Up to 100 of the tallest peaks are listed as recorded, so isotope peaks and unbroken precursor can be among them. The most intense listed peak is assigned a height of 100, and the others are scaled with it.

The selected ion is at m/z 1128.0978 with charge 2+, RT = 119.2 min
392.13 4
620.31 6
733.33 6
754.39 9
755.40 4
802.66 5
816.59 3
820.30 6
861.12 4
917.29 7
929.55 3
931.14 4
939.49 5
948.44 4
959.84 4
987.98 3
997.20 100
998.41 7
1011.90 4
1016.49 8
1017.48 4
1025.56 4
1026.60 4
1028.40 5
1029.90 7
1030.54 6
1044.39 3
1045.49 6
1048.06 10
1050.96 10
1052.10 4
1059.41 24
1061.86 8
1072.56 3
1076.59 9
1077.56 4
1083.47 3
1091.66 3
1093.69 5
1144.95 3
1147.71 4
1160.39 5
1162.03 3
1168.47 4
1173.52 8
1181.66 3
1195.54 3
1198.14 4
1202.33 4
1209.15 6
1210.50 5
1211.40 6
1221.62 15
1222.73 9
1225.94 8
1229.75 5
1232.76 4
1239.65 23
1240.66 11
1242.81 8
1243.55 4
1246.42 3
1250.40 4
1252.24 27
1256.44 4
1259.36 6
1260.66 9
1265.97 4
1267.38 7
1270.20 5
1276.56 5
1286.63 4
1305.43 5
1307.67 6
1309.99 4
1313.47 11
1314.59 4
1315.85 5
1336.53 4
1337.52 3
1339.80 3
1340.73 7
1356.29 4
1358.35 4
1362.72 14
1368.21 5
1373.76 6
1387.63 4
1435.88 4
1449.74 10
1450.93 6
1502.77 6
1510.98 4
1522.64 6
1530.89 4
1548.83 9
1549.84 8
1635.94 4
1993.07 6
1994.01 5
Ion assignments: 392.13 b3, 733.33 b6, 820.30 b7, 948.44 b8, 997.20 b17^2, 1016.49 y9, 1017.48 y9 13C, 1059.41 b9-NH3, 1076.59 b9, 1077.56 b9 13C, 1221.62 b10-H2O, 1222.73 b10-H2O 13C, 1239.65 b10, 1240.66 b10 13C, 1307.67 y11, 1435.88 y12, 1449.74 b12, 1450.93 b12 13C, 1530.89 b13-H2O, 1548.83 b13, 1549.84 b13 13C, 1993.07 b17, 1994.01 b17 13C
Possible peptides: {"DLYVELSKKYPIVSIEDPF": 0.99}
Mods: none; Chemical formula: C107H163N21O32; Theoretical neutral mass: 2254.1773 Da; Intensity explained: 41%; Backbone bonds with an ion: 9 of 18; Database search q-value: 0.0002; Protein: Enolase 1-1 (eno101, P40370); Protein positions: 280-298

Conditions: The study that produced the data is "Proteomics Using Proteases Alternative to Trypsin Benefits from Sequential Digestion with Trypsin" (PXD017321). Biological source: Schizosaccharomyces pombe OY26. The sample: strain: oy26; material: whole cell lysate; extract: in-gel digest with AspN. The protease used was Asp-N. Measured on LTQ Orbitrap Elite (CID). Low-resolution MS/MS; allow 0.5 m/z on fragment masses.